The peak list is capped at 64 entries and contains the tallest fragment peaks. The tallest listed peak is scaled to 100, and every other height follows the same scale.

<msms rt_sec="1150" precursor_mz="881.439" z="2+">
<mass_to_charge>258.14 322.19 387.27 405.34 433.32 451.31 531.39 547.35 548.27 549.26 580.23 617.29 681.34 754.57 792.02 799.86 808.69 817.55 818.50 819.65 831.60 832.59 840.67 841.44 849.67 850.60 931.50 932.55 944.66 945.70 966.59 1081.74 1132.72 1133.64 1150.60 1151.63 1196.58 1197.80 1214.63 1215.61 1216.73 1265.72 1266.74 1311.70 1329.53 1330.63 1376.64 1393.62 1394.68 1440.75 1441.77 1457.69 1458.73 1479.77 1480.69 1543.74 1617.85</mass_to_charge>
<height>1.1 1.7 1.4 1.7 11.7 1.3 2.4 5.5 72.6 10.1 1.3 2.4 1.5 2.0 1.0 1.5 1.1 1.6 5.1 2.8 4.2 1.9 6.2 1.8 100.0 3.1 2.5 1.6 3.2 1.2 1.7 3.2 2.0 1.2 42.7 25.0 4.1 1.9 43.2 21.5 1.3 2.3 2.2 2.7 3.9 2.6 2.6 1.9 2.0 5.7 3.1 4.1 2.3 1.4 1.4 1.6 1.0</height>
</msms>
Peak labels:
322.19  y2 +M(+15.99)R
681.34  y5 +TEE
818.50  y6 +H
931.50  y7 +L
1214.63  y10 +PSV
1329.53  y11 +D
433.32  b1 +(+304.21)-Q
548.27  b2 +D
831.60  b5 +PSV
944.66  b6 +L
1081.74  b7 +H
1440.75  b10 +TEE
1196.58  y10-H2O
531.39  b2-NH3
617.29  a3
549.26  b2 isotope
819.65  y6 isotope
832.59  b5 isotope
932.55  y7 isotope
945.70  b6 isotope
1215.61  y10 isotope
1330.63  y11 isotope
1441.77  b10 isotope
ID: (+304.21)-QDPSVLHTEEM(+15.99)R (0.99)
Theoretical neutral mass: 1760.8670 Da
Intensity explained: 48%
Cleavages seen: 6 of 11
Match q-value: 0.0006
Precursor neutral mass: 1760.863 Da
Residues the ladder does not order: P3-V5, T8-E10, M11-R12

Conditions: The sample material stems from Rattus rattus. Recorded for this sample: material: INS-1E insulinoma cells; strain: INS-1E. Proteins were digested with trypsin. Instrument used: LTQ Orbitrap Velos. Fragmentation used: CID. Fragments were measured at unit resolution, so match them within 0.5 m/z.